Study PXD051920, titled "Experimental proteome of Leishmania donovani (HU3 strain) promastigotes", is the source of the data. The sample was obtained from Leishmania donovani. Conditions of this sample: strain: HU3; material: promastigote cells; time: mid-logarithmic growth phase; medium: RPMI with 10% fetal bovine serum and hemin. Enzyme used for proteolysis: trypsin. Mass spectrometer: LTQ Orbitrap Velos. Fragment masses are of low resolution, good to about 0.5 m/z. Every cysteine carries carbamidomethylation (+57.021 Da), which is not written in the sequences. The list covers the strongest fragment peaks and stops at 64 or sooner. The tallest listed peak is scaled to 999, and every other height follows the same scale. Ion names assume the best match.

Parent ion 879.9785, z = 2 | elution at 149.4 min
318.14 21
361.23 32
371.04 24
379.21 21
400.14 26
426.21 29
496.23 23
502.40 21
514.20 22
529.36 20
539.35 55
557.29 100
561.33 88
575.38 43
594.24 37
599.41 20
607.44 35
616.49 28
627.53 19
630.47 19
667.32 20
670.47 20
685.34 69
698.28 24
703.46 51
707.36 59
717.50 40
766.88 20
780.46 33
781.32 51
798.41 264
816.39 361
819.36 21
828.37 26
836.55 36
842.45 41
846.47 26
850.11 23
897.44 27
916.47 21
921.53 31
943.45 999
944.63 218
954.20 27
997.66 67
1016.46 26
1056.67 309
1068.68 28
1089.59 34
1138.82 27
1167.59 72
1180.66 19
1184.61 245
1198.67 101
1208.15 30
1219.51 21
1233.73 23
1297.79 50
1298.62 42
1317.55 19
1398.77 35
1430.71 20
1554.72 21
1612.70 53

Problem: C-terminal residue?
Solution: Lysine, i.e. K.

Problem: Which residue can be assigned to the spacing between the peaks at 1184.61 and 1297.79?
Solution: Observed difference: 113.18. Matching residue: leucine or isoleucine (L/I). Residue mass: 113.08.

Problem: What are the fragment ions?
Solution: {"b5-H2O": 557.29, "y5": 561.33, "b5": 575.38, "b6-H2O": 685.34, "b6": 703.46, "y7": 717.50, "b7-H2O": 798.41, "b7": 816.39, "y15++": 836.55, "y8": 846.47, "y9": 943.45, "y9 M+1": 944.63, "y10": 1056.67, "y11-NH3": 1167.59, "b11-H2O": 1180.66, "y11": 1184.61, "b11": 1198.67, "y12": 1297.79, "y12 M+1": 1298.62, "b15": 1612.70}

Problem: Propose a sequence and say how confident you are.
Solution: SLCTLQIPEGVTVDVK
Match confidence: confident, 99%

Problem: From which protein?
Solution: 60S ribosomal protein L9, putative (CGC20_6165, A0A3S7X3V0), residues 6 to 21; the same sequence is also encoded elsewhere (other genes: 2).

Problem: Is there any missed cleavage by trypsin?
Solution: None present.

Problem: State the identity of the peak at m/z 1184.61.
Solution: The peak at m/z 1184.61 is y11: the last 11 residues (QIPEGVTVDVK), charge 1+.